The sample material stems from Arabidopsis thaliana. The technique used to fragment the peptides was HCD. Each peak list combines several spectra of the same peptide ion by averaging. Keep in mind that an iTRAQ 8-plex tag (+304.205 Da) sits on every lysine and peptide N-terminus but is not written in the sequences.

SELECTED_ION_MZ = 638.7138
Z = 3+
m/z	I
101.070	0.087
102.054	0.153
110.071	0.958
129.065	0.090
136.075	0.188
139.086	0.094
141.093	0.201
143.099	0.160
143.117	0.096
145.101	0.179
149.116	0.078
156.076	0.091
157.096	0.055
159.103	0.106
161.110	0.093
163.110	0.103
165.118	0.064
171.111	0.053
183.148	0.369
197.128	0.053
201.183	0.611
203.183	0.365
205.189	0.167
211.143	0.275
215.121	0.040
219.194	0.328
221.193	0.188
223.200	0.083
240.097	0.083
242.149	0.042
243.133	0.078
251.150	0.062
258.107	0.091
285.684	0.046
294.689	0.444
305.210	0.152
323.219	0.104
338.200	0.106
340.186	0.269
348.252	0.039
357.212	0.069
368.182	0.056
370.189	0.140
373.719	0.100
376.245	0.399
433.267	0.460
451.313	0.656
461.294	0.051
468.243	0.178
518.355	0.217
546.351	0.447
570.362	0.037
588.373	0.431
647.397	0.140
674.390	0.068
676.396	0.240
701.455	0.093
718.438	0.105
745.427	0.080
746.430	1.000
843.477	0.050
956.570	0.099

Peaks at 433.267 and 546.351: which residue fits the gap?
The gap amounts to 113.084; the matching residue is leucine or isoleucine (L/I) at residue mass 113.084.

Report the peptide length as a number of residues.
12 residues long.

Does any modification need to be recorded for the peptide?
No, nothing to report.

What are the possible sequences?
AGLEAPLEQIHK (99%)

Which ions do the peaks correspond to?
{"101.070": "imm. Q", "102.054": "imm. E", "110.071": "imm. H", "143.117": "internal GL-28", "171.111": "internal GL", "183.148": "internal PL-28", "211.143": "internal PL", "240.097": "internal EQ-18", "242.149": "internal QI", "243.133": "internal LE", "251.150": "internal IH", "258.107": "internal EQ", "294.689": "y2^2", "305.210": "whole tag", "340.186": "internal PLE", "348.252": "a1", "376.245": "b1", "433.267": "b2", "451.313": "y1", "468.243": "internal PLEQ", "518.355": "a3", "546.351": "b3", "570.362": "y2-18", "588.373": "y2", "701.455": "y3", "718.438": "a5", "746.430": "b5", "843.477": "b6", "956.570": "b7"}

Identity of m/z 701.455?
The identity of the m/z 701.455 peak is y3: the last 3 residues (IHK), charge 1+.

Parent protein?
Small ribosomal subunit protein uS10y (RPS20B, Q9STY6), residues 11 to 22.

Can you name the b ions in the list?
b1, b2, b3, b5, b6 and b7.

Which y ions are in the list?
y1, y2 and y3.